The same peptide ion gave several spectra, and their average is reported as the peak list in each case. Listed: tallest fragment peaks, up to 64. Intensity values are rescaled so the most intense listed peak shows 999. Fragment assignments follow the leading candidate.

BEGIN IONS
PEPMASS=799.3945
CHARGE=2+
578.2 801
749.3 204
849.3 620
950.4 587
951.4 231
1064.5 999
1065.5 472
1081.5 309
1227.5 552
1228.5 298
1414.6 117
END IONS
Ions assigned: y6 (578.2), y9 +TAV (849.3), y10 +T (950.4), y11 +N (1064.5), y12 +Y (1227.5), b7 (749.3), y10 isotope (951.4), y11 isotope (1065.5), y12 isotope (1228.5)
First choice: ALDAYNTTAVGTGTSR, probability 90%
Modifications: none; Calculated mass: 1596.7744 Da; Intensity explained: 92%; Backbone bonds with an ion: 5 of 15

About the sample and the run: The material is from Zea mays. Fragmented using HCD. Expect fragment mass errors of up to 0.5 m/z.